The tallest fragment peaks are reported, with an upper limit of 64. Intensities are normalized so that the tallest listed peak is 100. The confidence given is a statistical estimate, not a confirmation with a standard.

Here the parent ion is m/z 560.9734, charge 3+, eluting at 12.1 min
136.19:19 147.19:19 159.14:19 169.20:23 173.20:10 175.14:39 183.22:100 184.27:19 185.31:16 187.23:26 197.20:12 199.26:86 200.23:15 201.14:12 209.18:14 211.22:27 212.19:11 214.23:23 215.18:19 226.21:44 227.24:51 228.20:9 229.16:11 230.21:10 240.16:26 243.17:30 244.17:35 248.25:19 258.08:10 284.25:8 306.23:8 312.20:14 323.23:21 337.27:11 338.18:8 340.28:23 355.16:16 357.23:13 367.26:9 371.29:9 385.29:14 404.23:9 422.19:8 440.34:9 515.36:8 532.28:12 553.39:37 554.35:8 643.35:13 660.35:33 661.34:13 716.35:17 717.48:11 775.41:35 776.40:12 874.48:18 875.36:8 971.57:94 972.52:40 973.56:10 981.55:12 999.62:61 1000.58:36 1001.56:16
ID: ILVNNKPADYPAHTK, 99%
Modifications: none | Calculated mass: 1679.8995 Da | Precursor error: -0.7 ppm | Bonds covered: 8 of 14 | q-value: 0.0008 | From protein: Apolipophorins (LOC408961, A0A7M7SQ18) | Protein's organism: Apis mellifera | Stretches of unproven order: V3-N4, N5-K6, P7-D9, P11-A12
Peaks accounted for:
  147.19 y1
  248.25 y2
  385.29 y3
  553.39 y5
  716.35 y6
  999.62 y9
  227.24 b2
  440.34 b4
  367.26 y3-H2O
  981.55 y9-H2O
  422.19 b4-H2O
  199.26 a2
  136.19 Y immonium
  1000.58 y9 M+1

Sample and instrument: The biological source of the sample is Apis mellifera. Sample details: material: hemocytes; extract: cell-surface tryptic shaving peptides. The protease used was trypsin. Which instrument and fragmentation? Orbitrap Exploris 240 and HCD. MS2 resolution: low (0.5 m/z tolerance).